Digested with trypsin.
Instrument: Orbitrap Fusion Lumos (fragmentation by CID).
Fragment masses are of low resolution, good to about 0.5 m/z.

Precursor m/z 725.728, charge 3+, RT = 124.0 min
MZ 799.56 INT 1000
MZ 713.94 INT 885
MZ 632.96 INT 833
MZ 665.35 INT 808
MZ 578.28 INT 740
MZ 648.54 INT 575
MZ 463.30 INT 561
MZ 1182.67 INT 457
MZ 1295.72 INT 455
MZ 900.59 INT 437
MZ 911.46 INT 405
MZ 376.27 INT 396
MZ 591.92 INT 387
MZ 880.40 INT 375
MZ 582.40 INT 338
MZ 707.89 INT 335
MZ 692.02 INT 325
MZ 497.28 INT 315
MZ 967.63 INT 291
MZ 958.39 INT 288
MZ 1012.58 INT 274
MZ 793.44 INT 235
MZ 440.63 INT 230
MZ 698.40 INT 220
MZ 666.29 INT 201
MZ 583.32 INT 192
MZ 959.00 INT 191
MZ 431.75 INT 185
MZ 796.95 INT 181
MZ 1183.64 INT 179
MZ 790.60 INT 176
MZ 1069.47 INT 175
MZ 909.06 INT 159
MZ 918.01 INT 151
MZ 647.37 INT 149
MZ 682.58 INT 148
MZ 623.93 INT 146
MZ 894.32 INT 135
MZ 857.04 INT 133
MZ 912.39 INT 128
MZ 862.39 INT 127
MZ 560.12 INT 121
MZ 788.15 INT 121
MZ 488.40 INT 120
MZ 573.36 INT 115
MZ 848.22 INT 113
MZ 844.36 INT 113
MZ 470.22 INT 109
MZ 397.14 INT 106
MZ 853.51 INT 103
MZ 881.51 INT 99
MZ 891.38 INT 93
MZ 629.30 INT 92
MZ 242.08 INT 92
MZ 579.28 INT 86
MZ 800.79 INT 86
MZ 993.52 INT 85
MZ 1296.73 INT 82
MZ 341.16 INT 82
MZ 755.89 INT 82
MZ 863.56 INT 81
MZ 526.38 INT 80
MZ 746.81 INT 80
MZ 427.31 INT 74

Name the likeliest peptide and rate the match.
LQVELDNVTGLLSQSDSK(tmt)
ID confidence: secure, 99%

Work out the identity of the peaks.
242.08 = b(2) | 341.16 = b(3) | 376.27 = y(1) | 463.30 = y(2) | 470.22 = b(4) | 497.28 = y(7)(2+) | 526.38 = b(10)-H2O(2+) | 573.36 = y(9)-H2O(2+) | 578.28 = y(3) | 579.28 = y(3) iso1 | 582.40 = y(9)(2+) | 591.92 = b(11)(2+) | 623.93 = y(10)-H2O(2+) | 632.96 = y(10)(2+) | 647.37 = y(4)-H2O | 648.54 = b(12)(2+) | 665.35 = y(4) | 666.29 = y(4) iso1 | 682.58 = y(11)(2+) | 692.02 = b(13)(2+) | 698.40 = b(6) | 755.89 = b(14)(2+) | 790.60 = b(15)-H2O(2+) | 793.44 = y(5) | 796.95 = y(13)(2+) | 799.56 = b(15)(2+) | 853.51 = y(14)(2+) | 857.04 = b(16)(2+) | 862.39 = y(6)-H2O | 863.56 = y(6)-H2O iso1 | 880.40 = y(6) | 881.51 = y(6) iso1 | 900.59 = b(17)(2+) | 909.06 = y(15)-H2O(2+) | 911.46 = b(8) | 912.39 = b(8) iso1 | 918.01 = y(15)(2+) | 967.63 = y(16)(2+) | 993.52 = y(7) | 1012.58 = b(9) | 1069.47 = b(10) | 1182.67 = b(11) | 1183.64 = b(11) iso1 | 1295.72 = b(12) | 1296.73 = b(12) iso1

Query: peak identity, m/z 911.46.
That's b(8) at m/z 911.46, in other words the first 8 residues (LQVELDNV), charge 1+.

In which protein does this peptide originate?
Myosin-9 (MYH9, P35579), residues 1278 to 1295.

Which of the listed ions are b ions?
b2, b3, b4, b6, b8, b9, b10, b11, b12, b13, b14, b15, b16 and b17.

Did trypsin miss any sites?
Missed sites: 0.